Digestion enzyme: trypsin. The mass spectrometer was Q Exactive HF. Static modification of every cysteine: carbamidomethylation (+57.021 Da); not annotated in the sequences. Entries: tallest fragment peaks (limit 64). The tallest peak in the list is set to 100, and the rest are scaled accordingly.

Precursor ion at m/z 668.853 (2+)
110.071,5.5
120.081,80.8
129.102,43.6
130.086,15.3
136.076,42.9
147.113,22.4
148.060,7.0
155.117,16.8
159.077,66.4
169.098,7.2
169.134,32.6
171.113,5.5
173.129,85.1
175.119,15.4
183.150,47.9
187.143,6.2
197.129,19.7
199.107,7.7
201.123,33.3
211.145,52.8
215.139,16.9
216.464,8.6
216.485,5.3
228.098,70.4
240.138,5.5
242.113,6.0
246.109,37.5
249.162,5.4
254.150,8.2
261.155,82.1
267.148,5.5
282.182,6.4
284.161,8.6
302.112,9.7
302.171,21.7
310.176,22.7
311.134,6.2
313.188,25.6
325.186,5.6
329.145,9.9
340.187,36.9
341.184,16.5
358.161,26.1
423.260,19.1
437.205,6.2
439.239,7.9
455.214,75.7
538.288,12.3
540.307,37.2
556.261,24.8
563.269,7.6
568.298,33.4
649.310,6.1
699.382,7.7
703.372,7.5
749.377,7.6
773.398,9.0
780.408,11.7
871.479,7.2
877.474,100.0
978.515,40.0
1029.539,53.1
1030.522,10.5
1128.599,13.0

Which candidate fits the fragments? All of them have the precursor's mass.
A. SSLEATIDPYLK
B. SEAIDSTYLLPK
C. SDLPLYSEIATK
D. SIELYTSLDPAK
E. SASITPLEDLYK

Answer: E (SASITPLEDLYK). b and y ions with a match: 2 for A, 1 for B, 1 for C, 2 for D and 10 for E.

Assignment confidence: almost certain
Ion assignments: 877.474: y7, 455.214: internal-PLED, 228.098: b3-H2O, 159.077: b2, 129.102: y1-H2O, 136.076: imm. Y, 978.515: y8, 246.109: b3, 340.187: internal-PLE, 568.298: internal-PLEDL, 358.161: internal-LED, 310.176: y2, 147.113: y1, 302.171: internal-SIT, 423.260: y3, 341.184: b4-H2O, 130.086: y1-NH3, 538.288: y4, 780.408: y6, 284.161: internal-SIT-H2O, 439.239: y7++